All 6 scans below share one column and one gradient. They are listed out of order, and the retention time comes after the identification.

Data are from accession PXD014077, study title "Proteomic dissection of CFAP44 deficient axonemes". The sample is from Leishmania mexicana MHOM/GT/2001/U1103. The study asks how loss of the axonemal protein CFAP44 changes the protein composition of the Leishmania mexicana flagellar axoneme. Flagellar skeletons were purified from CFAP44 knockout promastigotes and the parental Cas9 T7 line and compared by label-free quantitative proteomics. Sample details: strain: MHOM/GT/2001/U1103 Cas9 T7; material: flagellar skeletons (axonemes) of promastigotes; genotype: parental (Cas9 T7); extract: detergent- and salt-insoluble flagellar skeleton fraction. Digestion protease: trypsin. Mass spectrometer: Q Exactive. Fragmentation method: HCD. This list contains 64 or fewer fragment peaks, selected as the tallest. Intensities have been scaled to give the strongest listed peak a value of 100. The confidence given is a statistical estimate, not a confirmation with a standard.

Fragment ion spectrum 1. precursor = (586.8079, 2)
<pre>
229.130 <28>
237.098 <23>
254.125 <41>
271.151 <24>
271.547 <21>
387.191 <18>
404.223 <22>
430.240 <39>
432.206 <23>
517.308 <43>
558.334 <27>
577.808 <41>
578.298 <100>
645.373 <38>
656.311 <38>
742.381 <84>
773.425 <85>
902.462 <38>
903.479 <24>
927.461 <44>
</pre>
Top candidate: NREQQLSAAR 0.99
Labelled peaks:
<pre>
229.130 <28> "y2-17"
237.098 <23> "unknown"
254.125 <41> "b2-17"
271.151 <24> "b2"
271.547 <21> "unknown"
387.191 <18> "unknown"
404.223 <22> "y4"
430.240 <39> "unknown"
432.206 <23> "unknown"
517.308 <43> "y5"
558.334 <27> "unknown"
577.808 <41> "prec-18^2"
578.298 <100> "prec-17^2"
645.373 <38> "y6"
656.311 <38> "b5"
742.381 <84> "unknown"
773.425 <85> "y7"
902.462 <38> "y8"
903.479 <24> "unknown"
927.461 <44> "b8"
</pre>
Recorded at 15.1 min

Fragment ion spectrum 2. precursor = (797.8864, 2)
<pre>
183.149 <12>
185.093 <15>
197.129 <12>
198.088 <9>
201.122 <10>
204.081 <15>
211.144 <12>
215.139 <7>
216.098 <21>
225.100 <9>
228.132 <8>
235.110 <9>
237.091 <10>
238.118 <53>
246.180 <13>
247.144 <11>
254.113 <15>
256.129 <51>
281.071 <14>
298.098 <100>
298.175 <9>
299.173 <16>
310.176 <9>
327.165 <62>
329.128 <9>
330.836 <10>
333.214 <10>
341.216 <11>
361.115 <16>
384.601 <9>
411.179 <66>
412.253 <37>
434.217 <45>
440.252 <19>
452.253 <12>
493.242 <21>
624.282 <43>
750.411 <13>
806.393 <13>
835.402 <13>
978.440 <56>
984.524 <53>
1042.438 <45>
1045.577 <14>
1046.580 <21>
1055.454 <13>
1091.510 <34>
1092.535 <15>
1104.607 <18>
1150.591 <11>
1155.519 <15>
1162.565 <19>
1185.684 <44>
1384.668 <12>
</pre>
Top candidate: LPSAALGDM[Oxidation]VMC[Carbamidomethyl]SVK 0.98
Labelled peaks:
<pre>
183.149 <12> "a2"
185.093 <15> "unknown"
197.129 <12> "unknown"
198.088 <9> "unknown"
201.122 <10> "unknown"
204.081 <15> "unknown"
211.144 <12> "b2"
215.139 <7> "unknown"
216.098 <21> "unknown"
225.100 <9> "unknown"
228.132 <8> "unknown"
235.110 <9> "unknown"
237.091 <10> "unknown"
238.118 <53> "unknown"
246.180 <13> "y2"
247.144 <11> "unknown"
254.113 <15> "unknown"
256.129 <51> "unknown"
281.071 <14> "unknown"
298.098 <100> "unknown"
298.175 <9> "b3"
299.173 <16> "unknown"
310.176 <9> "unknown"
327.165 <62> "unknown"
329.128 <9> "unknown"
330.836 <10> "unknown"
333.214 <10> "y3"
341.216 <11> "unknown"
361.115 <16> "unknown"
384.601 <9> "unknown"
411.179 <66> "unknown"
412.253 <37> "a5"
434.217 <45> "unknown"
440.252 <19> "b5"
452.253 <12> "unknown"
493.242 <21> "y4"
624.282 <43> "y5"
750.411 <13> "unknown"
806.393 <13> "y7-64"
835.402 <13> "unknown"
978.440 <56> "y9-64"
984.524 <53> "unknown"
1042.438 <45> "y9"
1045.577 <14> "unknown"
1046.580 <21> "unknown"
1055.454 <13> "unknown"
1091.510 <34> "unknown"
1092.535 <15> "unknown"
1104.607 <18> "unknown"
1150.591 <11> "unknown"
1155.519 <15> "y10"
1162.565 <19> "y11-64"
1185.684 <44> "unknown"
1384.668 <12> "unknown"
</pre>
Recorded at 49.7 min

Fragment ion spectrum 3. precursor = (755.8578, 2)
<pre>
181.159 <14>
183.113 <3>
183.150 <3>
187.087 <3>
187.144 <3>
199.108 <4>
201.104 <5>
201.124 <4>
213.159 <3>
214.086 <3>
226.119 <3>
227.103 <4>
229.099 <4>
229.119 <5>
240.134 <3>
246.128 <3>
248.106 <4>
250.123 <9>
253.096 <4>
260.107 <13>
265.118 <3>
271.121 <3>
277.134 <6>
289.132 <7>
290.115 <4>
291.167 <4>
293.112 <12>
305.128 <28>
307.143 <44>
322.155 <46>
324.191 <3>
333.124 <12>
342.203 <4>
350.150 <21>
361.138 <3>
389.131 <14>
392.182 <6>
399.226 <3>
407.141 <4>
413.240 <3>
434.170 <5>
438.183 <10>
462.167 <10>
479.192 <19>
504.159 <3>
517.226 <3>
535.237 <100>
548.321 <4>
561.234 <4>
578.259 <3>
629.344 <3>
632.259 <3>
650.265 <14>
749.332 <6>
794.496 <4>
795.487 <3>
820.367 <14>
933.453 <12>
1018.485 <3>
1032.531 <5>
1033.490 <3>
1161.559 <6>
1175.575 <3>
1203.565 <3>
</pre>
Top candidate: WYEVIAVDPMC[Carbamidomethyl]K 0.99
Labelled peaks:
<pre>
181.159 <14> "unknown"
183.113 <3> "unknown"
183.150 <3> "unknown"
187.087 <3> "unknown"
187.144 <3> "unknown"
199.108 <4> "unknown"
201.104 <5> "int PM-28"
201.124 <4> "int EV-28"
213.159 <3> "int VI"
214.086 <3> "unknown"
226.119 <3> "unknown"
227.103 <4> "unknown"
229.099 <4> "int PM"
229.119 <5> "int EV"
240.134 <3> "unknown"
246.128 <3> "unknown"
248.106 <4> "unknown"
250.123 <9> "unknown"
253.096 <4> "unknown"
260.107 <13> "unknown"
265.118 <3> "int YE-28"
271.121 <3> "unknown"
277.134 <6> "unknown"
289.132 <7> "y2-18"
290.115 <4> "y2-17"
291.167 <4> "unknown"
293.112 <12> "int YE"
305.128 <28> "unknown"
307.143 <44> "y2"
322.155 <46> "a2"
324.191 <3> "int EVI-18"
333.124 <12> "unknown"
342.203 <4> "int EVI"
350.150 <21> "b2"
361.138 <3> "unknown"
389.131 <14> "int PMC[Carbamidomethyl]"
392.182 <6> "int YEV"
399.226 <3> "int IAVD"
407.141 <4> "unknown"
413.240 <3> "int EVIA"
434.170 <5> "unknown"
438.183 <10> "y3"
462.167 <10> "unknown"
479.192 <19> "b3"
504.159 <3> "int DPMC[Carbamidomethyl]"
517.226 <3> "y4-18"
535.237 <100> "y4"
548.321 <4> "unknown"
561.234 <4> "unknown"
578.259 <3> "b4"
629.344 <3> "unknown"
632.259 <3> "y5-18"
650.265 <14> "y5"
749.332 <6> "y6"
794.496 <4> "unknown"
795.487 <3> "unknown"
820.367 <14> "y7"
933.453 <12> "y8"
1018.485 <3> "unknown"
1032.531 <5> "unknown"
1033.490 <3> "unknown"
1161.559 <6> "y10"
1175.575 <3> "unknown"
1203.565 <3> "unknown"
</pre>
Recorded at 62.0 min

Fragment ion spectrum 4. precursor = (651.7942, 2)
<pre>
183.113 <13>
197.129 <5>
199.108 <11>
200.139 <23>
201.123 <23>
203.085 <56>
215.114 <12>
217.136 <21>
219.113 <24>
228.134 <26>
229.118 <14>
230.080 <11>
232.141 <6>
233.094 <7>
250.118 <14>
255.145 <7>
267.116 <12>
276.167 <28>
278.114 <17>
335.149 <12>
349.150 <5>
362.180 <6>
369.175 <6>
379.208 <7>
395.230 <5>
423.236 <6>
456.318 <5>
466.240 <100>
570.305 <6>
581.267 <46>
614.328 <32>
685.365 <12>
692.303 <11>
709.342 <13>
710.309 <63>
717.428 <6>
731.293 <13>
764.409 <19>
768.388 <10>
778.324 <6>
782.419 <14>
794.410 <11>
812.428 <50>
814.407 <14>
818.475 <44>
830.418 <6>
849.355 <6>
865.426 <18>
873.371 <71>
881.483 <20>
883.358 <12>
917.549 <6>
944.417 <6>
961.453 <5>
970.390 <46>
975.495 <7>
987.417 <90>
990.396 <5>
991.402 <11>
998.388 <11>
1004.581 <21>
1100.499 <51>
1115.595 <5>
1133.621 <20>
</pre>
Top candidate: AMINYEDSFGR 0.99
Labelled peaks:
<pre>
183.113 <13> "unknown"
197.129 <5> "unknown"
199.108 <11> "unknown"
200.139 <23> "int IN-28"
201.123 <23> "unknown"
203.085 <56> "b2"
215.114 <12> "y2-17"
217.136 <21> "unknown"
219.113 <24> "unknown"
228.134 <26> "int IN"
229.118 <14> "unknown"
230.080 <11> "unknown"
232.141 <6> "y2"
233.094 <7> "unknown"
250.118 <14> "int NY-28"
255.145 <7> "unknown"
267.116 <12> "unknown"
276.167 <28> "unknown"
278.114 <17> "int NY"
335.149 <12> "unknown"
349.150 <5> "unknown"
362.180 <6> "y3-17"
369.175 <6> "unknown"
379.208 <7> "y3"
395.230 <5> "unknown"
423.236 <6> "unknown"
456.318 <5> "unknown"
466.240 <100> "y4"
570.305 <6> "unknown"
581.267 <46> "y5"
614.328 <32> "unknown"
685.365 <12> "unknown"
692.303 <11> "y6-18"
709.342 <13> "unknown"
710.309 <63> "y6"
717.428 <6> "unknown"
731.293 <13> "unknown"
764.409 <19> "unknown"
768.388 <10> "unknown"
778.324 <6> "unknown"
782.419 <14> "unknown"
794.410 <11> "unknown"
812.428 <50> "unknown"
814.407 <14> "unknown"
818.475 <44> "unknown"
830.418 <6> "unknown"
849.355 <6> "unknown"
865.426 <18> "unknown"
873.371 <71> "y7"
881.483 <20> "unknown"
883.358 <12> "unknown"
917.549 <6> "unknown"
944.417 <6> "unknown"
961.453 <5> "unknown"
970.390 <46> "y8-17"
975.495 <7> "unknown"
987.417 <90> "y8"
990.396 <5> "unknown"
991.402 <11> "unknown"
998.388 <11> "unknown"
1004.581 <21> "unknown"
1100.499 <51> "y9"
1115.595 <5> "unknown"
1133.621 <20> "unknown"
</pre>
Recorded at 45.2 min

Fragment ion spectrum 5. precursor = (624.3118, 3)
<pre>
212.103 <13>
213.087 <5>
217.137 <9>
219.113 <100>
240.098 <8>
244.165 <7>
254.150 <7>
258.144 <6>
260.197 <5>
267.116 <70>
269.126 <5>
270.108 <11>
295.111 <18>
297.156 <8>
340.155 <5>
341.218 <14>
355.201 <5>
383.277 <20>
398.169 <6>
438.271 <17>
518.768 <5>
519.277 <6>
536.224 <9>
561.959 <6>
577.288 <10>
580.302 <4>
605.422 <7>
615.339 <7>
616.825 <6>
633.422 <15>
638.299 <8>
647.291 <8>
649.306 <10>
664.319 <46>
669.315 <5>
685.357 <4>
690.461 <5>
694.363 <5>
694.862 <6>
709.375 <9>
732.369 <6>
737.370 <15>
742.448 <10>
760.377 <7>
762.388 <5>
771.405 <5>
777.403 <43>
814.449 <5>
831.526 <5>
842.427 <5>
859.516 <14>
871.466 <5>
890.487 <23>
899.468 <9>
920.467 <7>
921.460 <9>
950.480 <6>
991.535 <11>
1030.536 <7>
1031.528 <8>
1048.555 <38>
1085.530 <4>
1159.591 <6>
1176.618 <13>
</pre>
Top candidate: YMIGTEQGTILSC[Carbamidomethyl]NRK 0.99
Labelled peaks:
<pre>
212.103 <13> "unknown"
213.087 <5> "unknown"
217.137 <9> "unknown"
219.113 <100> "unknown"
240.098 <8> "unknown"
244.165 <7> "unknown"
254.150 <7> "unknown"
258.144 <6> "unknown"
260.197 <5> "unknown"
267.116 <70> "a2"
269.126 <5> "unknown"
270.108 <11> "unknown"
295.111 <18> "b2"
297.156 <8> "unknown"
340.155 <5> "unknown"
341.218 <14> "unknown"
355.201 <5> "unknown"
383.277 <20> "unknown"
398.169 <6> "unknown"
438.271 <17> "unknown"
518.768 <5> "unknown"
519.277 <6> "unknown"
536.224 <9> "unknown"
561.959 <6> "unknown"
577.288 <10> "y4"
580.302 <4> "y10-17^2"
605.422 <7> "unknown"
615.339 <7> "unknown"
616.825 <6> "unknown"
633.422 <15> "unknown"
638.299 <8> "unknown"
647.291 <8> "y5-17"
649.306 <10> "unknown"
664.319 <46> "y5"
669.315 <5> "unknown"
685.357 <4> "unknown"
690.461 <5> "unknown"
694.363 <5> "unknown"
694.862 <6> "unknown"
709.375 <9> "unknown"
732.369 <6> "y13^2"
737.370 <15> "unknown"
742.448 <10> "unknown"
760.377 <7> "y6-17"
762.388 <5> "unknown"
771.405 <5> "unknown"
777.403 <43> "y6"
814.449 <5> "unknown"
831.526 <5> "unknown"
842.427 <5> "unknown"
859.516 <14> "unknown"
871.466 <5> "unknown"
890.487 <23> "y7"
899.468 <9> "unknown"
920.467 <7> "unknown"
921.460 <9> "unknown"
950.480 <6> "unknown"
991.535 <11> "y8"
1030.536 <7> "y9-18"
1031.528 <8> "y9-17"
1048.555 <38> "y9"
1085.530 <4> "unknown"
1159.591 <6> "y10-17"
1176.618 <13> "y10"
</pre>
Recorded at 41.3 min

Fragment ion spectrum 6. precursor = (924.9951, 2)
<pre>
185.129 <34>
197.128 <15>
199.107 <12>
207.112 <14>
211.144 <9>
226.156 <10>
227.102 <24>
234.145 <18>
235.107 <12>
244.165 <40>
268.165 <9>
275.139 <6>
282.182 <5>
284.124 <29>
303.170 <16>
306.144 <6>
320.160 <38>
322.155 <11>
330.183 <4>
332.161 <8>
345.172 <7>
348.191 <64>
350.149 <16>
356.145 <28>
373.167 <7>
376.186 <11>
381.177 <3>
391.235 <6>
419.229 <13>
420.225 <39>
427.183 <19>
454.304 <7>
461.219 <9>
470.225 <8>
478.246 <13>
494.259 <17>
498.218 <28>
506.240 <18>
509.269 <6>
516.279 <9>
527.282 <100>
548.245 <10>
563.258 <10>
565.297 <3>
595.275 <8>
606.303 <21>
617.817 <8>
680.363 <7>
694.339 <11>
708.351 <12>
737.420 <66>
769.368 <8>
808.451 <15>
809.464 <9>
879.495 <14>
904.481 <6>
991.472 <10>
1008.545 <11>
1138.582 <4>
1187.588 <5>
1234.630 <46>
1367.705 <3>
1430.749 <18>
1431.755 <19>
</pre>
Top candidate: AIYAPVPEEAAPLPGEPK 0.99
Labelled peaks:
<pre>
185.129 <34> "b2"
197.128 <15> "int PV"
199.107 <12> "int PE-28"
207.112 <14> "int YA-28"
211.144 <9> "int PL"
226.156 <10> "y2-18"
227.102 <24> "int PE"
234.145 <18> "unknown"
235.107 <12> "int YA"
244.165 <40> "y2"
268.165 <9> "int APV"
275.139 <6> "unknown"
282.182 <5> "int APL"
284.124 <29> "int PGE"
303.170 <16> "unknown"
306.144 <6> "unknown"
320.160 <38> "unknown"
322.155 <11> "unknown"
330.183 <4> "b3-18"
332.161 <8> "int YAP"
345.172 <7> "unknown"
348.191 <64> "b3"
350.149 <16> "unknown"
356.145 <28> "int PEE"
373.167 <7> "unknown"
376.186 <11> "unknown"
381.177 <3> "int PGEP"
391.235 <6> "a4"
419.229 <13> "b4"
420.225 <39> "unknown"
427.183 <19> "int PEEA"
454.304 <7> "unknown"
461.219 <9> "unknown"
470.225 <8> "unknown"
478.246 <13> "unknown"
494.259 <17> "int PLPGE"
498.218 <28> "int PEEAA"
506.240 <18> "unknown"
509.269 <6> "y5-18"
516.279 <9> "b5"
527.282 <100> "y5"
548.245 <10> "unknown"
563.258 <10> "unknown"
565.297 <3> "unknown"
595.275 <8> "int PEEAAP"
606.303 <21> "unknown"
617.817 <8> "y12^2"
680.363 <7> "unknown"
694.339 <11> "unknown"
708.351 <12> "unknown"
737.420 <66> "y7"
769.368 <8> "unknown"
808.451 <15> "y8"
809.464 <9> "unknown"
879.495 <14> "y9"
904.481 <6> "unknown"
991.472 <10> "unknown"
1008.545 <11> "y10"
1138.582 <4> "unknown"
1187.588 <5> "unknown"
1234.630 <46> "y12"
1367.705 <3> "unknown"
1430.749 <18> "y14"
1431.755 <19> "y14 M+1"
</pre>
Recorded at 53.0 min